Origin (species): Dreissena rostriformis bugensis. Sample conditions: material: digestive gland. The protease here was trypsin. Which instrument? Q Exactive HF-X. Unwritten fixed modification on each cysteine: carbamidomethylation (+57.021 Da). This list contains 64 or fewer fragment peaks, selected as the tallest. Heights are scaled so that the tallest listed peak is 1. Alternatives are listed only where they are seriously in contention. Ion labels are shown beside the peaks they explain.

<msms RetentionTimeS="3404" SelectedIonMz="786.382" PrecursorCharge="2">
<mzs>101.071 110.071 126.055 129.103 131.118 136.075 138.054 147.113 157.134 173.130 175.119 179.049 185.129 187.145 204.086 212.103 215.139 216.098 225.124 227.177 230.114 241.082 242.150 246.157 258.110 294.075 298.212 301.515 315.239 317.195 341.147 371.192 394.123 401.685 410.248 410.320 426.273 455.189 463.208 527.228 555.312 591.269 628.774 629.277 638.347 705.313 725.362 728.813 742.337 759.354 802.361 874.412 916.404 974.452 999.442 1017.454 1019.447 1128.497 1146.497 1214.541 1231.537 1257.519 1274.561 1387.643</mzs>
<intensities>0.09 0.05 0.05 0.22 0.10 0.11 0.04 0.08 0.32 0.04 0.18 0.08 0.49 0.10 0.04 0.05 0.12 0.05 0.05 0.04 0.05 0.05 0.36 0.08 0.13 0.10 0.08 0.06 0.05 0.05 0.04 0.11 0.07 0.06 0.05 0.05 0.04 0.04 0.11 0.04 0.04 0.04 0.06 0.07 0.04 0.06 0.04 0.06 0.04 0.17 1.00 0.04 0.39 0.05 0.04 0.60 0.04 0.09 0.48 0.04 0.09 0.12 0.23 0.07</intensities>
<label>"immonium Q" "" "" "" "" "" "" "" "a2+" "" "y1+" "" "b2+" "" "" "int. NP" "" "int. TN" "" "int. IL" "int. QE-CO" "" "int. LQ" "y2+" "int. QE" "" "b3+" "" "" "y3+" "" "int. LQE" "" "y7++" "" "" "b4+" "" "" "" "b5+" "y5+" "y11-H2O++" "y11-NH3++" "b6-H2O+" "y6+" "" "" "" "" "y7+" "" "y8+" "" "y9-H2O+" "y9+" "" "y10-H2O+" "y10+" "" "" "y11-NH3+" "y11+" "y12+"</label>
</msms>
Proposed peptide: AILQETNPNNCAAR - secure, 99%
Chemical formula: C63H106N22O23S
Calculated monoisotopic mass: 1570.7522 Da
Bond coverage: 11 of 13
From protein: Uncharacterized protein (DPMN_075520, A0A9D3YL79)